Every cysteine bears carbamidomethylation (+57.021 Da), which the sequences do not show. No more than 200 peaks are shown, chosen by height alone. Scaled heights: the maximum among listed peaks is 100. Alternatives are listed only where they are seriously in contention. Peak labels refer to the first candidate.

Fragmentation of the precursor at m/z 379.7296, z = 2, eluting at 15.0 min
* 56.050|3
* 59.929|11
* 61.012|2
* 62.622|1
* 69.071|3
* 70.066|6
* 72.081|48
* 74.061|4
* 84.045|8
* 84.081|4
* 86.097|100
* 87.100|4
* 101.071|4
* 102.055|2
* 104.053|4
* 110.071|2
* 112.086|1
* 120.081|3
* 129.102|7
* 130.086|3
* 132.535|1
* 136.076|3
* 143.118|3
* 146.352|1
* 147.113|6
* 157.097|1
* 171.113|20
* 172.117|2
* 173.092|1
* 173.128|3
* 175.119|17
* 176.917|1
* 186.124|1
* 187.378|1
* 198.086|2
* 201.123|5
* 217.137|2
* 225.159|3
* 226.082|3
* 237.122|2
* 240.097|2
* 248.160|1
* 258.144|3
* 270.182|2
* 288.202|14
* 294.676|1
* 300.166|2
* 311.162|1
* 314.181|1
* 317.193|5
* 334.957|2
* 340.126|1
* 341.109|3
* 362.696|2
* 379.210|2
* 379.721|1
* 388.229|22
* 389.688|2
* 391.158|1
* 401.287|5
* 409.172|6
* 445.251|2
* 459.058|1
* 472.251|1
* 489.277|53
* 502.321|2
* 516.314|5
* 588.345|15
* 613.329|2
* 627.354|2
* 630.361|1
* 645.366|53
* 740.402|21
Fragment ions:
ion	m/z
y1	175.119
y3	317.193
y4	388.229
y5	489.277
y6	588.345
y6^2	294.676
y7	645.366
b2	171.113
b3	270.182
y3-NH3	300.166
y5-NH3	472.251
y7-H2O	627.354
y7-H2O^2	314.181
a2	143.118
internal GV-CO	129.102
internal GV	157.097
internal TA	173.092
internal VT-CO	173.128
internal VT	201.123
internal GVT	258.144
imm. V	72.081
imm. T	74.061
imm. L/I	86.097
imm. R-NH3	112.086
imm. L/I+i	87.100
b2+i	172.117
Interpretation: IGVTAAAR, 0.99
Mods: none
Error: +0.0 ppm
Cleavages seen: 6 of 7
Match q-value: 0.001
Precursor neutral mass: 757.445 Da
Order taken from the database: none

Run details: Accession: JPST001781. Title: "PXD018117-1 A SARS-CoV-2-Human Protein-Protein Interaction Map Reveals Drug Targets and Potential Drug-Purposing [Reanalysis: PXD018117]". Peptides were generated by digestion with trypsin. Measurements were performed with Q Exactive Plus as the instrument.